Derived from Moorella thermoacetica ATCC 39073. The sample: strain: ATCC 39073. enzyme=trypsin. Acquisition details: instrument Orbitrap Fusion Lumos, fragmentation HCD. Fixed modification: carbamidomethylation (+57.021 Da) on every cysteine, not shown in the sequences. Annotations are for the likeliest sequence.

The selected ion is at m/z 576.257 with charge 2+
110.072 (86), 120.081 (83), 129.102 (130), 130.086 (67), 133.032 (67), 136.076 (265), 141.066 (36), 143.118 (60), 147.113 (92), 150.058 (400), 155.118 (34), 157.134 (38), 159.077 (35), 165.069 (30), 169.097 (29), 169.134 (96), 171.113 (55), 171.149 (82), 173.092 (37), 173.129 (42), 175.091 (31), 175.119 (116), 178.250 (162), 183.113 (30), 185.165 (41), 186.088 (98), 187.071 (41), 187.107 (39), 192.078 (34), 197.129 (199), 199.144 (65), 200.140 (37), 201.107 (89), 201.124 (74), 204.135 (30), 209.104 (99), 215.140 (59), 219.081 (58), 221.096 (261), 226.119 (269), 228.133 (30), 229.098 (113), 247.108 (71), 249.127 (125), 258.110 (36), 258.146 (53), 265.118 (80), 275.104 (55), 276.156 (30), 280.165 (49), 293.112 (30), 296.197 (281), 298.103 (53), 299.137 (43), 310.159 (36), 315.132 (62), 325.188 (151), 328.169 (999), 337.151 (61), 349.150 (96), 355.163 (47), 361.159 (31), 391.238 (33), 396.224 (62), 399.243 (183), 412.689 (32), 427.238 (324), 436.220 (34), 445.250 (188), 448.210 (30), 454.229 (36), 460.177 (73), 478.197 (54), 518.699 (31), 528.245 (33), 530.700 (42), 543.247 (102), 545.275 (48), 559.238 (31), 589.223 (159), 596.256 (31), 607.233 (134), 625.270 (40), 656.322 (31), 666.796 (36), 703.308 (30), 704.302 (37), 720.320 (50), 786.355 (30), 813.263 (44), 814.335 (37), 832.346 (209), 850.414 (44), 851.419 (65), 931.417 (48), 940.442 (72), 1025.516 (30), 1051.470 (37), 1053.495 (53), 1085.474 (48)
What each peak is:
- y1+, 150.058
- y2+, 221.096
- y5+, 545.275
- b2+, 293.112
- b4+, 478.197
- b5+, 607.233
- b7+, 832.346
- b8+, 931.417
- y5-NH3+, 528.245
- b2-H2O+, 275.104
- b5-H2O+, 589.223
- b7-H2O+, 814.335
- a2+, 265.118
- int GQE, 315.132
- int PQV, 325.188
- int QEP-H2O, 337.151
- int YGQ, 349.150
- int QEP, 355.163
- int PQVA, 396.224
- int EPQV, 454.229
- imm. Y, 136.076
Call: EYGQEPQVAM - 0.99
Modified residues: none
Calculated monoisotopic mass: 1150.4965 Da
Bonds covered: 6 of 9
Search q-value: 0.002
Cleavage: one end was not made by the enzyme
Order taken from the database: E1-Y2, G3-Q4, P6-Q7